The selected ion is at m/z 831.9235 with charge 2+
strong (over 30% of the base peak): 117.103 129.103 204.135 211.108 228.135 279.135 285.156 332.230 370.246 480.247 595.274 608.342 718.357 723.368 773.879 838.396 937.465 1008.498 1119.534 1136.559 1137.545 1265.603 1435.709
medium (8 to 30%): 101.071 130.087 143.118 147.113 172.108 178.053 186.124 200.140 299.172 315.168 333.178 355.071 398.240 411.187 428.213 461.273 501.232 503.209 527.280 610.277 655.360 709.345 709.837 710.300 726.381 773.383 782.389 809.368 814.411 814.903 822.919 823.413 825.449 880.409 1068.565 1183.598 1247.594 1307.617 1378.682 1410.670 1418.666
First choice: VQGLEQAVDN(+0.98)FEGKK (98%)
Calculated mass: 1661.8261 Da
Precursor error: +3.8 ppm
Share of listed intensity explained: 71%
Bonds covered: 13 of 14
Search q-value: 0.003
Stretches of unproven order: G13-K14
Ion assignments:
ion	m/z
y1	147.113
y3	332.230
y4	461.273
y5	608.342
y6	723.368
y7	838.396
y8	937.465
y9	1008.498
y10	1136.559
y11	1265.603
y12	1378.682
y13	1435.709
y13(2+)	718.357
y14(2+)	782.389
b2	228.135
b3	285.156
b4	398.240
b5	527.280
b7	726.381
b8	825.449
y1-H2O	129.103
y1-NH3	130.087
y7-NH3(2+)	411.187
y10-NH3	1119.534
y11-H2O	1247.594
y14-H2O(2+)	773.383
y14-NH3(2+)	773.879
b2-NH3	211.108
a2	200.140
a4	370.246
precursor-H2O(2+)	822.919
precursor-NH3(2+)	823.413
int(GK)	186.124
int(QGL)	299.172
int(EGK)	315.168
int(QGLE)	428.213
imm(Q)	101.071

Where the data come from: organism=Homo sapiens. The protease here was trypsin. Fragmentation by HCD; spectra measured on Q Exactive.